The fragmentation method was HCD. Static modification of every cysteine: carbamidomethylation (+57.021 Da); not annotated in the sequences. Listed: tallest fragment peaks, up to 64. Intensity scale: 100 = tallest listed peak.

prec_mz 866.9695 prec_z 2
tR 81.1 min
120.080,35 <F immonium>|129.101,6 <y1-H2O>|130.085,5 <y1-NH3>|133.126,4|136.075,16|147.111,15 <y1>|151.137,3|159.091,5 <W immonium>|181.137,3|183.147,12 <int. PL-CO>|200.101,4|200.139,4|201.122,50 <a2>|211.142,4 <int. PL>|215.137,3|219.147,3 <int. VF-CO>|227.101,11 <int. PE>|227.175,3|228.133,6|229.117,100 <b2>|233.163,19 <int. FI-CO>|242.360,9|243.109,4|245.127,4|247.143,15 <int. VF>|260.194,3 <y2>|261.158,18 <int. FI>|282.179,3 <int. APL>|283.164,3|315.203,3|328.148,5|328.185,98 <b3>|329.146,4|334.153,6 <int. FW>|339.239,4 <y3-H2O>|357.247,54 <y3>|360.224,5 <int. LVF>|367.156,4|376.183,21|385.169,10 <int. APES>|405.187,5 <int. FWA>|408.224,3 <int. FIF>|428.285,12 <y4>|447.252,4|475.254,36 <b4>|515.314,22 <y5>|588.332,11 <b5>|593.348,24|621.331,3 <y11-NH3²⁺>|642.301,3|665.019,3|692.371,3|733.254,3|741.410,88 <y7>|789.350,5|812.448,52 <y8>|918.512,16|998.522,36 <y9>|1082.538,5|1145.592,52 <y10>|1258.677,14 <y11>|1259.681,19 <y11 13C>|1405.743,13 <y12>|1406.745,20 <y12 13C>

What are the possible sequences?
  DLVFIFWAPESAPLK	almost certain